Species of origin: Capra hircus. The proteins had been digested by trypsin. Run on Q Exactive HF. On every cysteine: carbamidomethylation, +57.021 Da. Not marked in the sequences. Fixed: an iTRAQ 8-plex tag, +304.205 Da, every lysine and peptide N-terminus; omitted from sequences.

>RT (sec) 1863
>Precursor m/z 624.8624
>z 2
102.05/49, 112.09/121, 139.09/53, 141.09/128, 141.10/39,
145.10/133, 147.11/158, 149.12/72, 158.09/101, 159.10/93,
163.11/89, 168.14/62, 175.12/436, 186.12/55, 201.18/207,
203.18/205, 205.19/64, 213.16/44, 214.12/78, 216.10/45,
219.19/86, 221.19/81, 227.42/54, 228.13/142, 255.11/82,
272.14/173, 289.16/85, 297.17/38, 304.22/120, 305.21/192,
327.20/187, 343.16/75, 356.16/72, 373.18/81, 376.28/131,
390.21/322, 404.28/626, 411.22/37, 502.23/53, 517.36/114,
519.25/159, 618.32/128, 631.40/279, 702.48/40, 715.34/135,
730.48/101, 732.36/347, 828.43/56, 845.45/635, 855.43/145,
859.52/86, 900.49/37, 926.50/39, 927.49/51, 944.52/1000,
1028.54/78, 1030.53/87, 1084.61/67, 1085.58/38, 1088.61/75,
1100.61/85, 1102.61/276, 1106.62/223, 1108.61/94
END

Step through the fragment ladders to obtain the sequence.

The precursor m/z of 624.8624 at charge 2+ translates to a neutral mass of 1247.710 Da.

We read the y series from the C-terminus, starting from water plus a proton (19.018):
y1 175.12: +156.10 = R
y2 289.16: +114.04 = N
y3 390.21: +101.05 = T
y4 519.25: +129.04 = E
y5 618.32: +99.07 = V
y6 732.36: +114.04 = N
y7 845.45: +113.09 = L/I
Last y ion to whole peptide (MH+): 403.27 = V with the terminal +304.21

For the b series, read from the N-terminus and start from a proton (1.007):
b1 404.28: +403.27 = V with the terminal +304.21
b2 517.36: +113.08 = L/I
b3 631.40: +114.04 = N
b4 730.48: +99.08 = V
b5 859.52: +129.04 = E
Last b -> MH+ - H2O (whole peptide): 371.19 = an open gap

The matched peptide is VINVETNR, calculated mass 1247.714 Da. The mass differences alone cannot distinguish L from I.

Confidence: near certain
Peak annotations: 175.12 = y1; 289.16 = y2; 390.21 = y3; 519.25 = y4; 618.32 = y5; 732.36 = y6; 845.45 = y7; 404.28 = b1; 517.36 = b2; 631.40 = b3; 730.48 = b4; 859.52 = b5; 158.09 = y1-NH3; 272.14 = y2-NH3; 373.18 = y3-NH3; 502.23 = y4-NH3; 715.34 = y6-NH3; 828.43 = y7-NH3; 376.28 = a1; 702.48 = a4; 186.12 = internal-NV-CO; 214.12 = internal-NV; 216.10 = internal-TN; 228.13 = internal-IN; 327.20 = internal-INV; 343.16 = internal-NVE; 102.05 = imm E; 112.09 = imm R-NH3